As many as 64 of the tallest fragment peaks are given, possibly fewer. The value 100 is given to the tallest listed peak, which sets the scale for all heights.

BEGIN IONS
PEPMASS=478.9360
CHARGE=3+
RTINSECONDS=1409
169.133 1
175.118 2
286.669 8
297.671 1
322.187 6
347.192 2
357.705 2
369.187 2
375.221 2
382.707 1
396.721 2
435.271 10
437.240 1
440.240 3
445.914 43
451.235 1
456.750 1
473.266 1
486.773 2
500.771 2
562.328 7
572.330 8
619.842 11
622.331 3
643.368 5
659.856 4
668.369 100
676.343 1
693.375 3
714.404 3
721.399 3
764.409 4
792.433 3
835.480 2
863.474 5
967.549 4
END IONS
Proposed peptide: VPDRPGVAAHIFR - confident
PTMs: none | Formula: C65H103N21O16 | Theoretical neutral mass: 1433.7892 Da | Precursor mass error: -2.1 ppm | Explained intensity: 92% | Bond coverage: 11 of 12 | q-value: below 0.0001 | Protein match: Aspartokinase (ask, A0A0D8FUD5) | Protein positions: 257-269 | Taxon: Ferrimicrobium acidiphilum
Peak assignments: 668.369 y12++; 445.914 y12+++; 619.842 y11++; 435.271 y3; 572.330 y4; 286.669 y4++; 562.328 y10++; 322.187 y2; 863.474 b9; 643.368 y5; 659.856 y12-NH3++; 967.549 y9; 714.404 y6; 792.433 b8; 622.331 b6; 721.399 b7; 175.118 y1; 375.221 y10+++; 835.480 a9; 357.705 y6++; 369.187 int PDR; 500.771 b10++; 396.721 b8++; 169.133 a2; 473.266 parent-NH3+++

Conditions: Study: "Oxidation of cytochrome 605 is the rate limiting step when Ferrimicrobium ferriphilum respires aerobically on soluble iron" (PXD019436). The biological material was derived from Ferrimicrobium acidiphilum DSM 19497. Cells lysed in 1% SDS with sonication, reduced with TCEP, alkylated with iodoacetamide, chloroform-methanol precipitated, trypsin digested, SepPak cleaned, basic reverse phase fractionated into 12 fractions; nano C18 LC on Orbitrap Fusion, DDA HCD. Experimental condition: strain: DSM 19497; material: cells. The peptides result from digestion with trypsin. The instrument in this experiment was Orbitrap Fusion; ions were fragmented by HCD.